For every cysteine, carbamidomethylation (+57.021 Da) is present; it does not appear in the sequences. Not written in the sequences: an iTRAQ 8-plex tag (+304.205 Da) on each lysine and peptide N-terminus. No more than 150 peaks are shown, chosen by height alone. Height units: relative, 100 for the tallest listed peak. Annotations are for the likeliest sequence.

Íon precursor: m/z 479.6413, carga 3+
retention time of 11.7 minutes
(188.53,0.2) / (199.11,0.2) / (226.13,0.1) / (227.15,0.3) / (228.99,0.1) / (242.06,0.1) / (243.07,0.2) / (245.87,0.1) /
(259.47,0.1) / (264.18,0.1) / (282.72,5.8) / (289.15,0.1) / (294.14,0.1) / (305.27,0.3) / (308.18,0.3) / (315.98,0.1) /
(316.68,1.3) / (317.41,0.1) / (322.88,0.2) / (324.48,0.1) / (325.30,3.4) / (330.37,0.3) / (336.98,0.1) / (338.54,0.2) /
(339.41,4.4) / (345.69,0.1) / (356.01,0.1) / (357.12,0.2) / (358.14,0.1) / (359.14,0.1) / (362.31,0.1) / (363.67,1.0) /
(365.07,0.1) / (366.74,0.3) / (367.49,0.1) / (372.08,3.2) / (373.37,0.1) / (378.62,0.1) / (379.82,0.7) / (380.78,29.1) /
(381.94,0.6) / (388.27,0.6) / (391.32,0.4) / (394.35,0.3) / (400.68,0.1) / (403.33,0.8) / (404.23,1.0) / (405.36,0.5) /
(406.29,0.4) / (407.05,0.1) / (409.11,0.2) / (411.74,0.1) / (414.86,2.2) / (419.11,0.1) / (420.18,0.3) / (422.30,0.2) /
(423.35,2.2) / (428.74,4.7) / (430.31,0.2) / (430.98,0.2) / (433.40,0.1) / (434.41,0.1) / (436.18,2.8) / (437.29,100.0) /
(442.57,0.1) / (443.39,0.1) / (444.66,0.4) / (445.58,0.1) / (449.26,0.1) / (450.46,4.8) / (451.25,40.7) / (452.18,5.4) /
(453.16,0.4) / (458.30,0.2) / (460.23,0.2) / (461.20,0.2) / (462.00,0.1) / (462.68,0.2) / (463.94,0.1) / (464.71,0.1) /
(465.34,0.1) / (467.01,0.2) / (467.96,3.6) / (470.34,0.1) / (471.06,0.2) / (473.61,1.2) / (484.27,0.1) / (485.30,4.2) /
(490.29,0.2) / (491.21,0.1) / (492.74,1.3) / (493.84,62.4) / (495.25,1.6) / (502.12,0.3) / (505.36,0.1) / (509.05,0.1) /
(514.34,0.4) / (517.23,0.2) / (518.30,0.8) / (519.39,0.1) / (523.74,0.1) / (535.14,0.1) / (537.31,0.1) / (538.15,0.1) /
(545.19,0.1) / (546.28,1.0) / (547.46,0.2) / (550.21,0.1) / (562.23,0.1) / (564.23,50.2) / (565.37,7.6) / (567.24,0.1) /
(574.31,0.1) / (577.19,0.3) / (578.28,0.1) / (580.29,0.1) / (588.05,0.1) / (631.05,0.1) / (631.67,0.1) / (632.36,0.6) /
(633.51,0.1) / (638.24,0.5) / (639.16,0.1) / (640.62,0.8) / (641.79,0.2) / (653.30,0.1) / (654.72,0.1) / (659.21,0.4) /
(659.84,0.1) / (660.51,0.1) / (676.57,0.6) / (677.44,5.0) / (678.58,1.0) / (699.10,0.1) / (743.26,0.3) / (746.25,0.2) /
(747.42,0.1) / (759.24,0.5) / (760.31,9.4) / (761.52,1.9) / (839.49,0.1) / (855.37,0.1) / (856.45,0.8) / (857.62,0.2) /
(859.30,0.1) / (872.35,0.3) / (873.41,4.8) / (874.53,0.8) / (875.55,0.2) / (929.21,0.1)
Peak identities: b5++ = 437.29 | b6++ = 493.84 | y2 = 564.23 | y1 = 451.25 | b4++ = 380.78 | b4 = 760.31 | y2 isotope = 565.37 | y2++ = 282.72 | y1 isotope = 452.18 | y3 = 677.44 | b5 = 873.41 | y3 isotope = 678.58 | b5 isotope = 874.53
Candidate peptides:
#1 VNNQLIK: secure, 98%
Modifications: only the fixed ones
Molecular formula: C50[13C]14H113N17[15N]2O17
Precursor mass error: +3.4 ppm
Share of listed intensity explained: 82%
Backbone bonds with an ion: 3 of 6
Neutral mass: 1435.902 Da
Residues the ladder does not order: V1-Q4

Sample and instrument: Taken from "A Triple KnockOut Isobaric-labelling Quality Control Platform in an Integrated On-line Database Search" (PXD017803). Sample from Saccharomyces cerevisiae. Protease: trypsin. How were the ions fragmented? By CID. Fragments were measured at unit resolution, so match them within 0.5 m/z.